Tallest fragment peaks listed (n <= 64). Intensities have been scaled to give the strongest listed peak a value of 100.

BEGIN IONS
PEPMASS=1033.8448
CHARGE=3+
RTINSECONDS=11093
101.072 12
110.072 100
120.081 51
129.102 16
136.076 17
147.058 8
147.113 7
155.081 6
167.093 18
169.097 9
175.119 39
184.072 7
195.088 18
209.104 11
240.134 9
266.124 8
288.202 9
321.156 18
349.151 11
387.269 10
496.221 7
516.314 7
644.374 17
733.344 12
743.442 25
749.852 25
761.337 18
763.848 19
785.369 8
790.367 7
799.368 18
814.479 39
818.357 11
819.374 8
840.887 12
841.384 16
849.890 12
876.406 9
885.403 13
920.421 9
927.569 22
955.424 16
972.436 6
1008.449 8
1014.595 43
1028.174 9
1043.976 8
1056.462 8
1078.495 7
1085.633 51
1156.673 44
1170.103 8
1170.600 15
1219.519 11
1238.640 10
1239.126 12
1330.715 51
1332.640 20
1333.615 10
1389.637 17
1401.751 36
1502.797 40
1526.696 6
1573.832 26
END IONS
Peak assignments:
175.119  y(1) +R
288.202  y(2) +I
387.269  y(3) +V
516.314  y(4) +E
644.374  y(5) +Q
743.442  y(6) +V
814.479  y(7) +A
927.569  y(8) +L
1014.595  y(9) +S
1085.633  y(10) +A
1156.673  y(11) +A
1330.715  y(12) +C(pam)
1401.751  y(13) +A
1502.797  y(14) +T
1573.832  y(15) +A
1170.103  y(22)++
1238.640  y(23)++ +H
349.151  b(4)
496.221  b(5) +F
761.337  b(7) +QH
818.357  b(8) +G
955.424  b(9) +H
1056.462  b(10) +T
1219.519  b(11) +Y
1389.637  b(13) +LG
1526.696  b(14) +H
763.848  b(14)++
799.368  b(15)++ +A
849.890  b(16)++ +T
885.403  b(17)++ +A
972.436  b(18)++ +C(pam)
184.072  b(3)-H2O
790.367  b(15)-H2O++
840.887  b(16)-H2O++
841.384  b(16)-NH3++
876.406  b(17)-H2O++
321.156  a(4)
733.344  a(7)
1028.174  prec-NH3+++
167.093  internal HG-CO
195.088  internal HG
209.104  internal HA
266.124  internal QH
101.072  Imm-Q
110.072  Imm-H
120.081  Imm-F
136.076  Imm-Y
1170.600  y(22)++ isotope
Best hit: GSGFFQHGHTYLGHATAC(pam)AASLAVQEVIR
Confidence: fairly confident
Molecular formula: C137H207N41O40S | Calculated monoisotopic mass: 3098.5145 Da | Share of listed intensity explained: 85% | Backbone bonds with an ion: 24 of 28 | Species: Bordetella bronchiseptica | Neutral mass: 3098.513 Da | Residues whose order the peaks leave open: G1-F4, L12-G13

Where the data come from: The material is from Bordetella bronchiseptica. Experimental condition: material: cells; medium: Stainer-Scholte medium. Peptides were generated by digestion with trypsin. Measurements were performed with Q Exactive as the instrument.